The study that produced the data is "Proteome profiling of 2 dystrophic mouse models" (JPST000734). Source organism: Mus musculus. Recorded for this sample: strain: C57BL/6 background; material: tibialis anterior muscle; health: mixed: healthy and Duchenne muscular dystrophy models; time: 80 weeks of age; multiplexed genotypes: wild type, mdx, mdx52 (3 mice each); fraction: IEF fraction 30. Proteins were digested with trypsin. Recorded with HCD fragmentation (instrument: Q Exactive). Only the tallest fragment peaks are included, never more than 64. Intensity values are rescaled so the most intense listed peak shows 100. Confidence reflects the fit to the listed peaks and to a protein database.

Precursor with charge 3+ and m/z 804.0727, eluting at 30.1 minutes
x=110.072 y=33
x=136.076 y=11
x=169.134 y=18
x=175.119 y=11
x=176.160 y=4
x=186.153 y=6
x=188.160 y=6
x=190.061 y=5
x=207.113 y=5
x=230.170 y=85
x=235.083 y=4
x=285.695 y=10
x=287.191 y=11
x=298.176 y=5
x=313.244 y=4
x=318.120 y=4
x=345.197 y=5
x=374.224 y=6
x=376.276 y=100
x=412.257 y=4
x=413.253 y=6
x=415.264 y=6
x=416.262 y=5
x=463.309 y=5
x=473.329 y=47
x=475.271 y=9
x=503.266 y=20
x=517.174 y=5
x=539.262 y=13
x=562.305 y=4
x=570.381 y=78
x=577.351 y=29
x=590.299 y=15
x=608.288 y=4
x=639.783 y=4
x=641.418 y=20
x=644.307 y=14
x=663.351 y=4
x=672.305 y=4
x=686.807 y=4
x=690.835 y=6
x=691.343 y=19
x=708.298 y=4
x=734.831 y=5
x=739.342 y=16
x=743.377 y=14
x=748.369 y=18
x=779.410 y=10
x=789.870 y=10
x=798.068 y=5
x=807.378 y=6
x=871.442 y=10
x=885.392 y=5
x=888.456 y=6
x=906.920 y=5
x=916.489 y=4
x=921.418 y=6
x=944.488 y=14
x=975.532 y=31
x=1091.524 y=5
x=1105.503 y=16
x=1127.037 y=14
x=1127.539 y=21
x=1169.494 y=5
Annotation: 376.28 y1 +K(+229.16), 473.33 y2 +P, 570.38 y3 +P, 285.70 y3²⁺, 641.42 y4 +A, 287.19 b1 +(+229.16)-G, 374.22 b2 +S, 503.27 b3 +E, 590.30 b4 +S, 691.34 b5 +T, 748.37 b6 +G, 944.49 b8 +PV, 739.34 b12²⁺, 885.39 b14²⁺ +EY, 916.49 y6-NH3, 475.27 a3, 562.31 a4, 663.35 a5, 798.07 parent-H2O³⁺, 298.18 internal-PVT, 318.12 internal-C(+57.02)R(+0.98), 136.08 immonium Y, 230.17 intact tag
What it could be:
  (+229.16)-GSESTGPVTC(+57.02)R(+0.98)DEYAPPK(+229.16) - favoured
Measured neutral mass: 2409.196 Da